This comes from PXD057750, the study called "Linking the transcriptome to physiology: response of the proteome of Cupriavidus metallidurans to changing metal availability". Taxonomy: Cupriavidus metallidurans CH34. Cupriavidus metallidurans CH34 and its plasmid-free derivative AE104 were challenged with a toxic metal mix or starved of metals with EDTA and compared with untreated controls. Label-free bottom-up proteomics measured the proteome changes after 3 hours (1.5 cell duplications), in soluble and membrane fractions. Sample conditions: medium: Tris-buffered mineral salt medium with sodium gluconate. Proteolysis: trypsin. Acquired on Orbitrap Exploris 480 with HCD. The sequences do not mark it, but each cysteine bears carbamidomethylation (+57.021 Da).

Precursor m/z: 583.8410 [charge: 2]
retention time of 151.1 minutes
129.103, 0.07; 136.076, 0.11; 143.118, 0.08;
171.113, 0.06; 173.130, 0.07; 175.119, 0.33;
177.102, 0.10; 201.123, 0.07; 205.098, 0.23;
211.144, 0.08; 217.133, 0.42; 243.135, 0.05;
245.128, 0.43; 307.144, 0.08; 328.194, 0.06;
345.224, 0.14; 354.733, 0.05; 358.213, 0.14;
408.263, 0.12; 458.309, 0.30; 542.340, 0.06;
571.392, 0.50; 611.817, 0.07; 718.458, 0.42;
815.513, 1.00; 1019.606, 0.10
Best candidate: FGFPFILAVR
ID confidence: confident
Elemental formula: C60H87N13O11 | Theoretical neutral mass: 1165.6648 Da | Matched intensity: 86% | Backbone bonds with an ion: 8 of 9 | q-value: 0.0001 | Organism: Cupriavidus metallidurans | Observed mass: 1165.667 Da
Peak annotations:
129.103, 0.07 [unassigned]; 136.076, 0.11 [unassigned]; 143.118, 0.08 [internal AV-CO];
171.113, 0.06 [internal AV]; 173.130, 0.07 [unassigned]; 175.119, 0.33 [y1];
177.102, 0.10 [a2]; 201.123, 0.07 [unassigned]; 205.098, 0.23 [b2];
211.144, 0.08 [unassigned]; 217.133, 0.42 [internal FP-CO]; 243.135, 0.05 [unassigned];
245.128, 0.43 [internal FP]; 307.144, 0.08 [unassigned]; 328.194, 0.06 [y3-NH3];
345.224, 0.14 [y3]; 354.733, 0.05 [unassigned]; 358.213, 0.14 [internal PFI];
408.263, 0.12 [y7^2]; 458.309, 0.30 [y4]; 542.340, 0.06 [unassigned];
571.392, 0.50 [y5]; 611.817, 0.07 [unassigned]; 718.458, 0.42 [y6];
815.513, 1.00 [y7]; 1019.606, 0.10 [y9]